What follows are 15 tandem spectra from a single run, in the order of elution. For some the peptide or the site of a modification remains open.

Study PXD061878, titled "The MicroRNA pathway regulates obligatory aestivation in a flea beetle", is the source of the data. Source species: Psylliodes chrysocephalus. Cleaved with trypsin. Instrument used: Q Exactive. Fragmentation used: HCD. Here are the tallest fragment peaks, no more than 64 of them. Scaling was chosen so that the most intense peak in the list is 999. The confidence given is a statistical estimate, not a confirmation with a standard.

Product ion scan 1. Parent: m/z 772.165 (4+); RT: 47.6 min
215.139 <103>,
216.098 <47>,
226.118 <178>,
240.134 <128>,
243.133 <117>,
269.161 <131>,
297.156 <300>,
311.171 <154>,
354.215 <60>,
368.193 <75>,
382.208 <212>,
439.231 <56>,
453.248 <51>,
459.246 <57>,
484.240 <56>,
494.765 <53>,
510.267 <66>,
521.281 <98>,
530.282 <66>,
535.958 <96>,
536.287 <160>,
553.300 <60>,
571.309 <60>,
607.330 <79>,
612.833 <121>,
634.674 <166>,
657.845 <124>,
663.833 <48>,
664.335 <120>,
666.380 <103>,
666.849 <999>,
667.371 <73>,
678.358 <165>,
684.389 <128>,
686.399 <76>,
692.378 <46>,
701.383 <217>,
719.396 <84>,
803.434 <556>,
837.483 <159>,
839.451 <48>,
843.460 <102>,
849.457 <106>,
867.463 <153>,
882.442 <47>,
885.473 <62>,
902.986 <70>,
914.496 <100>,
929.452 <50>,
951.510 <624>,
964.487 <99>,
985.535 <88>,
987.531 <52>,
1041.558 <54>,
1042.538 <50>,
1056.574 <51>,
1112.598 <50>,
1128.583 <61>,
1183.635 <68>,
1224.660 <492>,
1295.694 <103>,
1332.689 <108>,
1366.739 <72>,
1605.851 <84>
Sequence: ELITNIGSGVGAAPAGAPAAAAPAAAAAAPAKEEK with an M+1 precursor [almost certain, 99%]
Ion assignments: a2 = 215.139, internal TN = 216.098, internal PAG = 226.118, internal AAP = 240.134, b2 = 243.133, internal GAAP = 297.156, internal AAPA = 311.171, internal PAAAA = 382.208, internal PAAAAA = 453.248, y18 3+ = 535.958, b5-H2O = 553.300, b5 = 571.309, y13 2+ = 612.833, y22 3+ = 634.674, b6-H2O = 666.380, b6-NH3 = 667.371, b6 = 684.389, y6 = 701.383, y16 2+ = 719.396, y18 2+ = 803.434, y8 = 843.460, y20 2+ = 867.463, b9 = 885.473, y21 2+ = 902.986, y9 = 914.496, y22 2+ = 951.510, y10 = 985.535, b11 = 1041.558, y25-NH3 2+ = 1042.538, y11 = 1056.574, b12 = 1112.598, b13 = 1183.635, y13 = 1224.660, y14 = 1295.694, y15 = 1366.739, y18 = 1605.851

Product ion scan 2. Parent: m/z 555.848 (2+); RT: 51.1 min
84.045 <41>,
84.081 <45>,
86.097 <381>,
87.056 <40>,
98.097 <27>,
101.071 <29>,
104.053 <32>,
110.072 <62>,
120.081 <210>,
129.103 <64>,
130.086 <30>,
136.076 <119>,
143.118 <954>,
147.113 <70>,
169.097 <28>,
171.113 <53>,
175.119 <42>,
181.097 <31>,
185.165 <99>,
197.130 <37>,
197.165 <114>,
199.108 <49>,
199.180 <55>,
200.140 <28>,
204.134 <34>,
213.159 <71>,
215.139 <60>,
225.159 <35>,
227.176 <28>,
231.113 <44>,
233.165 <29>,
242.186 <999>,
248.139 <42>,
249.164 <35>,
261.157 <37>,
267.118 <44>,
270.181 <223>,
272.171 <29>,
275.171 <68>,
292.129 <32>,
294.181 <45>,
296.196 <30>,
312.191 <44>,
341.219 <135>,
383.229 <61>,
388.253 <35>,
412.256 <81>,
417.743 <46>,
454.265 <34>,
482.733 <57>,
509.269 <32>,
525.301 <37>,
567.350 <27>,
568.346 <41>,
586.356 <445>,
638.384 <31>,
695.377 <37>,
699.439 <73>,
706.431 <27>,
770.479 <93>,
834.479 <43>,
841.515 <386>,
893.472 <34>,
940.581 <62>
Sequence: [Carbamidomethyl]-LVAAIPTLAGK [highly likely, 90%]
Ion assignments: K-NH3 immonium = 84.081, L/I immonium = 86.097, y1-H2O = 129.103, y1-NH3 = 130.086, a1 = 143.118, y1 = 147.113, b1 = 171.113, internal PT-H2O = 181.097, internal TL-H2O = 197.130, internal PT = 199.108, y2 = 204.134, internal TL = 215.139, a2 = 242.186, b2 = 270.181, y3 = 275.171, internal IPT-H2O = 294.181, internal IPT = 312.191, b3 = 341.219, internal AIPT = 383.229, y4 = 388.253, b4 = 412.256, y6-H2O = 568.346, y6 = 586.356, y7 = 699.439, y8 = 770.479, y9 = 841.515, y10 = 940.581

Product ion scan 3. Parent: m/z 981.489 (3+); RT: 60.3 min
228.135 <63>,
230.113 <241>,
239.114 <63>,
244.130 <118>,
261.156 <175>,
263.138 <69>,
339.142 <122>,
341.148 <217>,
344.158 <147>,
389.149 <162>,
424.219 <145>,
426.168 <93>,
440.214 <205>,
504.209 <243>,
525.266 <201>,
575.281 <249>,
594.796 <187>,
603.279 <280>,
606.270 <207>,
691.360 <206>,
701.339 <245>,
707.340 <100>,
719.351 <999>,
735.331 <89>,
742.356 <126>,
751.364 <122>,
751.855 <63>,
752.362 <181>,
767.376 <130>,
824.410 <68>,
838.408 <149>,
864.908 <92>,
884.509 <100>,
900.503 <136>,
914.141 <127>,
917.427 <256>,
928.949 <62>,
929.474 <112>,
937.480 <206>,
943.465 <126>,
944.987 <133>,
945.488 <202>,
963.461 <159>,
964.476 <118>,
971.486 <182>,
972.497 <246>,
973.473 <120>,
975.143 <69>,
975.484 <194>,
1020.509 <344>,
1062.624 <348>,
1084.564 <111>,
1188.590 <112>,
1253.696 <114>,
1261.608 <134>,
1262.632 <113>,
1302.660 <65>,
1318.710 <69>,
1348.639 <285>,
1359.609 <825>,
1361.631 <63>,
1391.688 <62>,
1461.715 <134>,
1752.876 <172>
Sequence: NSHSIEVAVHNPSEINQIFDAITYNK with an M+2 precursor [almost certain, 99%]
Ion assignments: y2-NH3 = 244.130, y2 = 261.156, y4 2+ = 263.138, b3 = 339.142, y3 = 424.219, b4 = 426.168, y4 = 525.266, b11 2+ = 594.796, b14-H2O 2+ = 742.356, b14 2+ = 751.364, b7 = 767.376, y7 = 824.410, b8 = 838.408, b16 2+ = 864.908, b17 2+ = 928.949, b9 = 937.480, y8 = 971.486, y8 13C = 972.497, p-NH3 3+ = 975.143, p-NH3 3+ 13C = 975.484, y9 = 1084.564, b11 = 1188.590, y15 = 1752.876

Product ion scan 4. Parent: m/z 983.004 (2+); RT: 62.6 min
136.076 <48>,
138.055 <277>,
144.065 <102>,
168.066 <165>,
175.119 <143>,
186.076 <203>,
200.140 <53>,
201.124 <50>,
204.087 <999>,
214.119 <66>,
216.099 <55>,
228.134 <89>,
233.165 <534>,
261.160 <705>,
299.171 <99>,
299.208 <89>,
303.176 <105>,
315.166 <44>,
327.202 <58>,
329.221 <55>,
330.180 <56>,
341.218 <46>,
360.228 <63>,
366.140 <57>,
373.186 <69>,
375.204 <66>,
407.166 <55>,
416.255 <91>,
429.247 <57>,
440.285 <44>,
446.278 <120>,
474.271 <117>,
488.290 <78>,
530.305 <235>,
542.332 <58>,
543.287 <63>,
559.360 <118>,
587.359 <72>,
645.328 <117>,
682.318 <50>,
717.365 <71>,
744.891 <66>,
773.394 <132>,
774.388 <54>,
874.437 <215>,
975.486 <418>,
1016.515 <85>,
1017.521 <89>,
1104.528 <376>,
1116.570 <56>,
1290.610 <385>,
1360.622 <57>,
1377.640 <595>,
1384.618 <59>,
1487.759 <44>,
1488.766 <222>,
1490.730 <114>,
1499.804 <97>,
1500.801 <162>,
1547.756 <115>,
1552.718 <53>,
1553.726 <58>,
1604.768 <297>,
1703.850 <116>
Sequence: LFVGGLSWETTQDNLQR with an M+1 precursor [almost certain, 99%]
Ion assignments: y1 = 175.119, internal NL-CO = 200.140, internal LS = 201.124, internal VGG = 214.119, internal NL = 228.134, a2 = 233.165, b2 = 261.160, y2 = 303.176, internal GGLS = 315.166, internal VGGL = 327.202, b3 = 360.228, a5 = 446.278, b5 = 474.271, y4 = 530.305, a6 = 559.360, b6 = 587.359, y5 = 645.328, y6 = 773.394, y7 = 874.437, y8 = 975.486, y9 = 1104.528, y10 = 1290.610, y11-NH3 = 1360.622, y11 = 1377.640, y12 = 1490.730, y13 = 1547.756, y14 = 1604.768, y15 = 1703.850

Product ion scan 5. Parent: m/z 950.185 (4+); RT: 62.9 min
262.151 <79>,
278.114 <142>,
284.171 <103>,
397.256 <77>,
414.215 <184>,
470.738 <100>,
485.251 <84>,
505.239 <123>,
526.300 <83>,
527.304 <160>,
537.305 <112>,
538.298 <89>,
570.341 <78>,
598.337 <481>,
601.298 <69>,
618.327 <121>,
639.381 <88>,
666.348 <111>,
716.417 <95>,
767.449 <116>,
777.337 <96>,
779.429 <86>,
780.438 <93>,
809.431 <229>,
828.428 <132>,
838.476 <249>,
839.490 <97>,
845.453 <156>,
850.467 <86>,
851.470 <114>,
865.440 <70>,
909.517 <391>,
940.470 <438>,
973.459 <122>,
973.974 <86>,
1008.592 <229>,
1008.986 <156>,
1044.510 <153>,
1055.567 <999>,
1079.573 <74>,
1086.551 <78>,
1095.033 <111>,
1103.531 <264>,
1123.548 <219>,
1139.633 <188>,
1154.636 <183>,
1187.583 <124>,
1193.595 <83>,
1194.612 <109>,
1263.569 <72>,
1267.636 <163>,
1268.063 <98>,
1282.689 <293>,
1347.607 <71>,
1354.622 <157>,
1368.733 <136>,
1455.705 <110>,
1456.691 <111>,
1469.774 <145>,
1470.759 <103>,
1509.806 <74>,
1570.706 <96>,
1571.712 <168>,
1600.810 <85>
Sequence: IHYLAPNMYC[Carbamidomethyl]C[Carbamidomethyl]GAGTAADTEMTTQMVAAQLELHK with an M+1 precursor [almost certain, 99%]
Ion assignments: y2 = 284.171, y3 = 397.256, b3 = 414.215, b8 2+ = 470.738, internal HYLA = 485.251, y4 = 526.300, b4 = 527.304, a5 = 570.341, b5 = 598.337, y5 = 639.381, y6 = 767.449, b7 = 809.431, y7 = 838.476, y15 2+ = 865.440, y8 = 909.517, b8 = 940.470, y17 2+ = 973.459, y9 = 1008.592, y18 2+ = 1008.986, y19 2+ = 1044.510, y20 2+ = 1095.033, b9 = 1103.531, y21 2+ = 1123.548, y10 = 1139.633, y23 2+ = 1187.583, b10 = 1263.569, y25 2+ = 1347.607, y12 = 1368.733, y13 = 1469.774, y14 = 1600.810

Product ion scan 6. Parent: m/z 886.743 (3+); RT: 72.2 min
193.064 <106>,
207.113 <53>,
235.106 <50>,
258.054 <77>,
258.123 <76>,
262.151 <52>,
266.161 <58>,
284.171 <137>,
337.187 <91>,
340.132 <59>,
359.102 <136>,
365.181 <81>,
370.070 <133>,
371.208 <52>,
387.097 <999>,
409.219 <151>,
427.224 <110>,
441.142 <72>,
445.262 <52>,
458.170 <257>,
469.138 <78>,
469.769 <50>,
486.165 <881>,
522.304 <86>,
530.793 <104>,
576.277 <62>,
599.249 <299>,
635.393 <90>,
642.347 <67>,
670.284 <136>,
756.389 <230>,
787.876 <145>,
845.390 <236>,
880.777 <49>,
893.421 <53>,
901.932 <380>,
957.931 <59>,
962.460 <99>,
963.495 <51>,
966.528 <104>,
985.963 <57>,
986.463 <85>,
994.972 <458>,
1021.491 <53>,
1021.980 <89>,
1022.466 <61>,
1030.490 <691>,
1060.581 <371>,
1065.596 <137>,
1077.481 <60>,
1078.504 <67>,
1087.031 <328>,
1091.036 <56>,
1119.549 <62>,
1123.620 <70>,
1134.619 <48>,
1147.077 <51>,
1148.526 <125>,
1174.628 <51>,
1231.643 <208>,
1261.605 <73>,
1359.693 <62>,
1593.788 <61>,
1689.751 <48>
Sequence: C[Carbamidomethyl]N[Ammonia-loss]EVIAWLDANQLADKEEYEHK [more likely than not, 75%]
Ion assignments: y3 2+ = 207.113, b2 = 258.054, internal AW = 258.123, y2-H2O = 266.161, y2 = 284.171, a3 = 359.102, b3-NH3 = 370.070, internal IAW = 371.208, b3 = 387.097, a4 = 458.170, b4-NH3 = 469.138, b4 = 486.165, y4 = 576.277, b5 = 599.249, b6 = 670.284, y13 2+ = 787.876, y14 2+ = 845.390, y15-NH3 2+ = 893.421, y15 2+ = 901.932, y7 = 962.460, y16-H2O 2+ = 985.963, y16-NH3 2+ = 986.463, y16 2+ = 994.972, y17-H2O 2+ = 1021.491, y17-NH3 2+ = 1021.980, y17 2+ = 1030.490, y8 = 1077.481, y18 2+ = 1087.031, y9 = 1148.526, y10 = 1261.605

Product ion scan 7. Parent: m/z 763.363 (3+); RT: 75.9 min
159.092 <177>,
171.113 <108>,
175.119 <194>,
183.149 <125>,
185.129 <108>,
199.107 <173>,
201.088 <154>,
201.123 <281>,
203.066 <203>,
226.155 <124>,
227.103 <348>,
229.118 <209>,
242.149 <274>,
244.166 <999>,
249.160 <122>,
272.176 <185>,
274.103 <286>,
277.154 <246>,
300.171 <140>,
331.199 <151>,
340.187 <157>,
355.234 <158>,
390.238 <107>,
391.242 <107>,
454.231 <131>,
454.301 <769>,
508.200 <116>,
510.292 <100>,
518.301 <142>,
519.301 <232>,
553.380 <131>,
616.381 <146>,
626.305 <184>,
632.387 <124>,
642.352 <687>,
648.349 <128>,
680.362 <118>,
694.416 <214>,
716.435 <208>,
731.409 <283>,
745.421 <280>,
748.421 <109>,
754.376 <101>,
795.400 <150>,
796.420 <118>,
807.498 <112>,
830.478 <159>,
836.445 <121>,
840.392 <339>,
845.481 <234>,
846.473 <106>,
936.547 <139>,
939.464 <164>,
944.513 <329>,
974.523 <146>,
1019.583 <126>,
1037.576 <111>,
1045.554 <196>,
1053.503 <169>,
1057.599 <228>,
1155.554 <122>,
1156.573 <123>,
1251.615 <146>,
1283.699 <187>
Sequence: SDAYATEFDLEAEEYVPLPK with an M+1 precursor [almost certain, 99%]
Ion assignments: b2 = 203.066, y2-H2O = 226.155, y2 = 244.166, b3 = 274.103, y4 = 454.301, b5 = 508.200, y5 = 553.380, y6 = 716.435, y7 = 845.481, y8 = 974.523, y9 = 1045.554, y10-H2O = 1156.573

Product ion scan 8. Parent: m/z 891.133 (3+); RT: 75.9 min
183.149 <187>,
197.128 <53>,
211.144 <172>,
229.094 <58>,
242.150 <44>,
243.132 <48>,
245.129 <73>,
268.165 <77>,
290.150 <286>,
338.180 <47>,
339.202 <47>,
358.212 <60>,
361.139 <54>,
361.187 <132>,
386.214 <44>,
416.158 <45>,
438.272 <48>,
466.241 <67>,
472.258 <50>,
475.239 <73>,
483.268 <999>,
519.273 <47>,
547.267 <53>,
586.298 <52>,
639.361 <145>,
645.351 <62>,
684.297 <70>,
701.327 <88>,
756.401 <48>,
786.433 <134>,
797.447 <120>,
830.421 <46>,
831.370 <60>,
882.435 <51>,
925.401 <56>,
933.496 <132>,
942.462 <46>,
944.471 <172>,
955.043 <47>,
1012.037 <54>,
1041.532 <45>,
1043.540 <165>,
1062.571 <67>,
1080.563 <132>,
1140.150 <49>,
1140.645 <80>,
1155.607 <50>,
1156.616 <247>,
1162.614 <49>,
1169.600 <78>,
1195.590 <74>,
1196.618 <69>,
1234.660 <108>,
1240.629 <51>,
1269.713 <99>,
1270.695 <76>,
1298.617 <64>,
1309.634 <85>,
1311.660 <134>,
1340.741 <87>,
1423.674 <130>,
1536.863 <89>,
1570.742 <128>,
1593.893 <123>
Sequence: AAFAWTTDNVGPVAILVNNAGIHYR with an M+1 precursor [almost certain, 99%]
Ion assignments: internal AGI = 242.150, internal PVA = 268.165, b3 = 290.150, y2 = 338.180, b4 = 361.187, y3 = 475.239, a5 = 519.273, b5 = 547.267, y5 = 645.351, y15 2+ = 797.447, y7 = 830.421, y8 = 944.471, y19 2+ = 1012.037, y9 = 1043.540, y20 2+ = 1062.571, y21 2+ = 1155.607, y10 = 1156.616, y11 = 1269.713, y12 = 1340.741, y14 = 1536.863, y15 = 1593.893

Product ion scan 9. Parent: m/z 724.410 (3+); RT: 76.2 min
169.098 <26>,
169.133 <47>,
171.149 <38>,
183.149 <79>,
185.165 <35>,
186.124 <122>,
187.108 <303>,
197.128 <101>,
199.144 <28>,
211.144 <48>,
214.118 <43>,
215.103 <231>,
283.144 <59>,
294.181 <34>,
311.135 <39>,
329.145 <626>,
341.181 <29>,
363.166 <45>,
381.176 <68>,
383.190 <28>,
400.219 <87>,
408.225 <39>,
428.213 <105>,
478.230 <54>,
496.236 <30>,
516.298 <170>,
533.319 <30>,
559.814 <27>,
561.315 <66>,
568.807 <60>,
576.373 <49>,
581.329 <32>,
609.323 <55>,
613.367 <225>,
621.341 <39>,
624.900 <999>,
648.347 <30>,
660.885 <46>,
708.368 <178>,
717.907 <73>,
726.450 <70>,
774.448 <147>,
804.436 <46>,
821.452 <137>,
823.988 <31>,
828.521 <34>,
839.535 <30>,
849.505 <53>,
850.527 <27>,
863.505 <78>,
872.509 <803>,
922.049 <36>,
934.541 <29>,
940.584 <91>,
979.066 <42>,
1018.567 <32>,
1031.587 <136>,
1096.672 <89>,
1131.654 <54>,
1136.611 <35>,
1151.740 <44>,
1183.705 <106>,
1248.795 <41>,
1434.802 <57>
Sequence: DVNVPVIGGHSGVTIIPLLS[Formyl]R [highly likely, 85%]
Ion assignments: internal VP-CO = 169.133, internal IP-CO = 183.149, internal VN-CO = 186.124, a2 = 187.108, internal VP = 197.128, internal IP = 211.144, internal VN = 214.118, b2 = 215.103, b3-H2O = 311.135, b3 = 329.145, a4 = 400.219, b4 = 428.213, internal PVIGGH = 561.315, y5 = 613.367, y12 2+ = 660.885, y14 2+ = 717.907, y6 = 726.450, y15 2+ = 774.448, y16 2+ = 823.988, y7 = 839.535, y17-H2O 2+ = 863.505, y17 2+ = 872.509, y18 2+ = 922.049, y8 = 940.584, y19 2+ = 979.066, y10 = 1096.672, y11 = 1183.705, y14 = 1434.802

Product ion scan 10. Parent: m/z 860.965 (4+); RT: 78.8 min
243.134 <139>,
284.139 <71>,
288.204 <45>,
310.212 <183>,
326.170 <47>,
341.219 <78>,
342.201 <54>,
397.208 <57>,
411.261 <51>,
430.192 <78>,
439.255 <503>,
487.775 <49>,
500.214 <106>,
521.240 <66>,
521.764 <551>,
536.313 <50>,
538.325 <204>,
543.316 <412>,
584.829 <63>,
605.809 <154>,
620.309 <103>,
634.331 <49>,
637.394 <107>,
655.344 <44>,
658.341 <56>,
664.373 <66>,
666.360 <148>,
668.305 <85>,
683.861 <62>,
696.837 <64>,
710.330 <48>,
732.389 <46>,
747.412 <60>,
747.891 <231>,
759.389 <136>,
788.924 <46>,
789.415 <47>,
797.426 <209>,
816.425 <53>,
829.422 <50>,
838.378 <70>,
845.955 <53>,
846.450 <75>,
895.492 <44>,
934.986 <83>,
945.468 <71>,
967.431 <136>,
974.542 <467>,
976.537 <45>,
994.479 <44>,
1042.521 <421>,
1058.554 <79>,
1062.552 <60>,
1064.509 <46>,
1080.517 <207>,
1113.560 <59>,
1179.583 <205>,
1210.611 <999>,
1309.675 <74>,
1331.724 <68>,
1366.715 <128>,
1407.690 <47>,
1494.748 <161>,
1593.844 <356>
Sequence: NIIVSHPVNPPYYVPVIEVVPAPWTDPEVAK with an M+1 precursor [almost certain, 99%]
Ion assignments: internal IE = 243.134, internal PW = 284.139, internal PVI = 310.212, internal PEV = 326.170, b3 = 341.219, internal VIE = 342.201, internal PEVA = 397.208, internal PVIE = 439.255, b9 2+ = 487.775, internal PWTD = 500.214, internal PPYY = 521.240, y9 2+ = 521.764, internal PVIEV = 538.325, y5 = 543.316, b11 2+ = 584.829, y11 2+ = 605.809, internal PPYYV = 620.309, internal PVIEVV = 637.394, y12 2+ = 655.344, y6 = 658.341, b6 = 664.373, b12 2+ = 666.360, internal PAPWTD = 668.305, b13 2+ = 747.891, y7 = 759.389, b14 2+ = 797.426, b15 2+ = 845.955, b15 2+ 13C = 846.450, b16 2+ = 895.492, y8 = 945.468, b9 = 974.542, y9 = 1042.521, y10 = 1113.560, y11 = 1210.611, y12 = 1309.675, b12 = 1331.724, b14 = 1593.844

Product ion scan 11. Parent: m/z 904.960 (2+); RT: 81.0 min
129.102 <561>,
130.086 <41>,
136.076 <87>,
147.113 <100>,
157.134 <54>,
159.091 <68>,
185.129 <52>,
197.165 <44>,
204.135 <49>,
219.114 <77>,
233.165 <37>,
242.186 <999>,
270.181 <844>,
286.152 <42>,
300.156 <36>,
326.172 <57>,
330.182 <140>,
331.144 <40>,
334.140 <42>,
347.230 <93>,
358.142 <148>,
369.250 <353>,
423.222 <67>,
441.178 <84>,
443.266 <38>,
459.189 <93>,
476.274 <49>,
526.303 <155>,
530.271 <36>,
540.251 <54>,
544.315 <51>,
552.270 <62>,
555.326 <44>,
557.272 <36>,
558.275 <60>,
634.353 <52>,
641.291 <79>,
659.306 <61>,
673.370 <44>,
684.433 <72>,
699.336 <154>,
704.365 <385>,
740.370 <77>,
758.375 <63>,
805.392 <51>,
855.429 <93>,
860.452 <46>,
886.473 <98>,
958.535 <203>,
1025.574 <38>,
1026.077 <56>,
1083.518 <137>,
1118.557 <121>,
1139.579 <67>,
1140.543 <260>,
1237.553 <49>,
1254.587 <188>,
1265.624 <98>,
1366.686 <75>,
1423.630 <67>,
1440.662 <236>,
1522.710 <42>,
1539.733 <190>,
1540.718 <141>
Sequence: [Carbamidomethyl]-VIVWNGPMGVFEFEK [more likely than not, 70%]
Ion assignments: a1 = 129.102, y1-NH3 = 130.086, y1 = 147.113, W immonium = 159.091, a2 = 242.186, b2 = 270.181, b3 = 369.250, y3 = 423.222, y4 = 552.270, b4 = 555.326, y5 = 699.336, y7 = 855.429, y9 = 1083.518, y10 = 1140.543, y11-NH3 = 1237.553, y11 = 1254.587, y12-NH3 = 1423.630, y12 = 1440.662, y13-NH3 = 1522.710, y13 = 1539.733

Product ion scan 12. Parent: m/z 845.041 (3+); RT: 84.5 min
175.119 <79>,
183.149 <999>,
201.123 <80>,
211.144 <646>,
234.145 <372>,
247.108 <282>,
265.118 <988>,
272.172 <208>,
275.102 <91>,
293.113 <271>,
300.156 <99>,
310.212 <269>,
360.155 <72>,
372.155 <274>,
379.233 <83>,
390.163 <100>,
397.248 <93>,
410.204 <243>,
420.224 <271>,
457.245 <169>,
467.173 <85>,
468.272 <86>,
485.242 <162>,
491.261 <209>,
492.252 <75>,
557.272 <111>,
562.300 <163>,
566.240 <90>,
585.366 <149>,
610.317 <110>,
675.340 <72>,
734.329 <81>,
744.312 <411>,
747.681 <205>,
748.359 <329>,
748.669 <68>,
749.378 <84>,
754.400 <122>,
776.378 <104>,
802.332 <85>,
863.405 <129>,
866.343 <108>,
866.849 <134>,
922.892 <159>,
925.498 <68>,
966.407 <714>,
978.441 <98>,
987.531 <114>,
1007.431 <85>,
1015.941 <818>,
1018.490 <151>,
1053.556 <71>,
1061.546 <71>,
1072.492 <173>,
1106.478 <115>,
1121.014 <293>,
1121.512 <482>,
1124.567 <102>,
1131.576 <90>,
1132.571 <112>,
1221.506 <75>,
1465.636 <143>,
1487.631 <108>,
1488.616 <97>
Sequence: EYPIVSIEDPFDQDDWAAWSK, carrying a sodium ion in place of a proton (+21.982 Da) at an undetermined site [highly likely, 90%]
Ion assignments: internal PI-CO = 183.149, internal SI = 201.123, internal PI = 211.144, y2 = 234.145, a2 = 265.118, b2-H2O = 275.102, b2 = 293.113, internal PIV = 310.212, internal DPF = 360.155, b3-H2O = 372.155, b3 = 390.163, internal PIVS = 397.248, y3 = 420.224, b4-H2O = 485.242, y4 = 491.261, y5 = 562.300, y12 2+ = 744.312, y19 3+ = 747.681, y7 = 863.405, y14 2+ = 866.343, y14 2+ 13C = 866.849, y15 2+ = 922.892, y16 2+ = 966.407, y8 = 978.441, y17-NH3 2+ = 1007.431, y17 2+ = 1015.941, y18 2+ = 1072.492, y9 = 1106.478, y19 2+ = 1121.014, y19 2+ 13C = 1121.512, y12 = 1487.631

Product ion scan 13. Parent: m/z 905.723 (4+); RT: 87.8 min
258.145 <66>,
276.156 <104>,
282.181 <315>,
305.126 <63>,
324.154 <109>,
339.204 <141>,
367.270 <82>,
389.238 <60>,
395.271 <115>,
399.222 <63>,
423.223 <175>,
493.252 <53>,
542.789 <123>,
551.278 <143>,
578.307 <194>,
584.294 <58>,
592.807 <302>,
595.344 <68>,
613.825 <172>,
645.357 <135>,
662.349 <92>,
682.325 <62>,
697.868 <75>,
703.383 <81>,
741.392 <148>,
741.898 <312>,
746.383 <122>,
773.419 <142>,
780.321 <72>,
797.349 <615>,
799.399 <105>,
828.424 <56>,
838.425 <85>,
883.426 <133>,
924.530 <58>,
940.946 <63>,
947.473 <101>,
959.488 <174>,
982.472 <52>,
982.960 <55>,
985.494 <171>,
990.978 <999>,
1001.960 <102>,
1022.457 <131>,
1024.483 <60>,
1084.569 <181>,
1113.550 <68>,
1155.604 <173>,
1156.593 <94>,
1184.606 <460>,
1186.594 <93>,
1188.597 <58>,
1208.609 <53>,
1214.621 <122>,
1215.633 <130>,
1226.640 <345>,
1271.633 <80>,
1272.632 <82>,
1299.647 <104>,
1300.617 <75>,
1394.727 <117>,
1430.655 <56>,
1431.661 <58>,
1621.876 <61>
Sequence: LIGDPNLDFVAAPALLPPEVQM[Oxidation]DPQWQQQIEK with an M+3 precursor [more likely than not, 75%]
Ion assignments: y2-H2O = 258.145, y2 = 276.156, internal PAL = 282.181, internal PPE = 324.154, internal VAAP = 339.204, y3 = 389.238, b4 = 399.222, internal PPEV = 423.223, internal PPEVQ = 551.278, y9-NH3 2+ = 584.294, y9 2+ = 592.807, y5 = 645.357, y6 = 773.419, b8 = 838.425, y7 = 959.488, b9 = 985.494, b10 = 1084.569, b11 = 1155.604, y9 = 1184.606, b12 = 1226.640, y10 = 1299.647, b14 = 1394.727

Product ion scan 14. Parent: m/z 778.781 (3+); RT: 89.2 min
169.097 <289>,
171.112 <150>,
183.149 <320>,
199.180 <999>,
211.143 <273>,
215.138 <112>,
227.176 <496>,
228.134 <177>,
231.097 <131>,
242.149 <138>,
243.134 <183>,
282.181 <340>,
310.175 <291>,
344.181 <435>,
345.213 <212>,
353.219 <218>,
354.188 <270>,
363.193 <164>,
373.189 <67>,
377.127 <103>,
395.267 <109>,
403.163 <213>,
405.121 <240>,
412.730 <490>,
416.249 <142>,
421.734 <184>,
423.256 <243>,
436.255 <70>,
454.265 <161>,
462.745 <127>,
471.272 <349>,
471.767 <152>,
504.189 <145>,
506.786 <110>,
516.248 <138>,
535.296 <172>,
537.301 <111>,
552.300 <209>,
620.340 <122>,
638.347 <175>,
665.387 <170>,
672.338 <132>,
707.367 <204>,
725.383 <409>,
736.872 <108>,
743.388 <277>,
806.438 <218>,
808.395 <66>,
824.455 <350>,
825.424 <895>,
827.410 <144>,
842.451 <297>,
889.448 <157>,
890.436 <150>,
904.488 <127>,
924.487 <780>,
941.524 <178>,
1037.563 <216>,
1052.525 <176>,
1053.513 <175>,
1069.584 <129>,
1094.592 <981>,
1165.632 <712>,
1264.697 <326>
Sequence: IIPAIATTTSVVAGLVC[Carbamidomethyl]LELYK with an M+2 precursor [almost certain, 99%]
Ion assignments: internal PA = 169.097, internal VA = 171.112, internal IP-CO = 183.149, a2 = 199.180, internal IP = 211.143, internal LE-CO = 215.138, b2 = 227.176, internal VAG = 228.134, internal AGL = 242.149, internal LE = 243.134, internal IPA = 282.181, y2 = 310.175, internal PAIA = 353.219, internal LVC[Carbamidomethyl] = 373.189, b4 = 395.267, internal C[Carbamidomethyl]LE = 403.163, y3 = 423.256, internal PAIAT = 454.265, y7 2+ = 462.745, internal C[Carbamidomethyl]LEL = 516.248, y4 = 552.300, y5 = 665.387, y6-NH3 = 808.395, y6 = 825.424, y17-NH3 2+ = 904.488, y7 = 924.487, y8 = 1037.563, y9 = 1094.592, y10 = 1165.632, y11 = 1264.697

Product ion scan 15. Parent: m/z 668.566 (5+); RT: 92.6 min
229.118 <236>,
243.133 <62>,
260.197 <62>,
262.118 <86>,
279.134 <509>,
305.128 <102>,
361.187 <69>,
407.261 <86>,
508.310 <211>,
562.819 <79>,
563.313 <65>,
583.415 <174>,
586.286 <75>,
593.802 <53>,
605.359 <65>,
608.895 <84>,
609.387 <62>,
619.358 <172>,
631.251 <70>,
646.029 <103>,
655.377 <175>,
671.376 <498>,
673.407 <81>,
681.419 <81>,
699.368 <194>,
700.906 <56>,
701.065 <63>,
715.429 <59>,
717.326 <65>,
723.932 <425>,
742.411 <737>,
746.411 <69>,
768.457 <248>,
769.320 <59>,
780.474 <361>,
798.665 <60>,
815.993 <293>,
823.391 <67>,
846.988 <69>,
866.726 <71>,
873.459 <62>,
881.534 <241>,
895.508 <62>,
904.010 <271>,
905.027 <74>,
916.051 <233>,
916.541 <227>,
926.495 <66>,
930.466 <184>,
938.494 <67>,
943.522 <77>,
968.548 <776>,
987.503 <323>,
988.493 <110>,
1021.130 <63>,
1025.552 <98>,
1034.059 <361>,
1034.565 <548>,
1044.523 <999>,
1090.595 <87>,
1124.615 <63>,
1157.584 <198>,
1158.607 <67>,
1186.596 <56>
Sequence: VADKIQLIENLLDKVNEMIIGGGMAYTFLK with an M+2 precursor [almost certain, 99%]
Ion assignments: internal LD = 229.118, internal IE = 243.133, y2 = 260.197, y3 = 407.261, y4 = 508.310, b10 2+ = 562.819, b11 2+ = 619.358, b17 3+ = 646.029, b6 = 655.377, y5 = 671.376, y6 = 742.411, b7 = 768.457, b15 2+ = 846.988, y7 = 873.459, b8 = 881.534, b16-NH3 2+ = 895.508, b16 2+ = 904.010, y8 = 930.466, b17 2+ = 968.548, y9 = 987.503, b18-NH3 2+ = 1025.552, b18 2+ = 1034.059, b18 2+ 13C = 1034.565, y10 = 1044.523, b19 2+ = 1090.595, b10 = 1124.615, y11 = 1157.584